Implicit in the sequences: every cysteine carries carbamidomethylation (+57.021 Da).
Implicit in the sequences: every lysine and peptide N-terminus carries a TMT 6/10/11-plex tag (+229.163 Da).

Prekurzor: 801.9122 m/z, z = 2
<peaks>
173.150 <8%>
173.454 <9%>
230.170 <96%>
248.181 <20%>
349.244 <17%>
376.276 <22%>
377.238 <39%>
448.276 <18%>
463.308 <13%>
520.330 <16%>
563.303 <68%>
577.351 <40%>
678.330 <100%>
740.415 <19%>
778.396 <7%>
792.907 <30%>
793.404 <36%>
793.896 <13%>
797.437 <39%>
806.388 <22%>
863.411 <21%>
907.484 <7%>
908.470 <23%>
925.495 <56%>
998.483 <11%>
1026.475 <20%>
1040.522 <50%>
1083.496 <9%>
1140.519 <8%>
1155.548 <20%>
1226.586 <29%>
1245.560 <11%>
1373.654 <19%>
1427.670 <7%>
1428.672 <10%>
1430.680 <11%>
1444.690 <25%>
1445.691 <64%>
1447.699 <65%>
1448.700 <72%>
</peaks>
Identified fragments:
376.276 → y1+ +K
463.308 → y2+ +S
520.330 → y3+ +G
577.351 → y4+ +G
740.415 → y5+ +Y
797.437 → y6+ +G
925.495 → y7+ +Q
1040.522 → y8+ +D
1155.548 → y9+ +D
1226.586 → y10+ +A
377.238 → b1+ +F
448.276 → b2+ +A
563.303 → b3+ +D
678.330 → b4+ +D
806.388 → b5+ +Q
863.411 → b6+ +G
1026.475 → b7+ +Y
1083.496 → b8+ +G
1140.519 → b9+ +G
907.484 → y7-H2O+
908.470 → y7-NH3+
349.244 → a1+
778.396 → a5+
998.483 → a7+
792.907 → parent-H2O++
793.404 → parent-NH3++
230.170 → intact tag
Rank 1: FADDQGYGGSK
Confidence: confident
Modifications: only the fixed ones | Monoisotopic mass: 1601.8091 Da | Error: +0.4 ppm | Bond coverage: 10 of 10 | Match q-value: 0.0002 | Protein match: Dynein axonemal heavy chain 7 (DNAH7, Q8WXX0) | Location: 3447-3457

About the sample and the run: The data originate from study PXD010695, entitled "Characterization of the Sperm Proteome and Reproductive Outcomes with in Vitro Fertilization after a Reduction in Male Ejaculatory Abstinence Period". The sample was sourced from Homo sapiens. Recorded for this sample: material: sperm from semen; clinical group: normal. Proteins were cut into peptides with trypsin. Fragmentation was carried out by HCD, with Orbitrap Fusion as the instrument.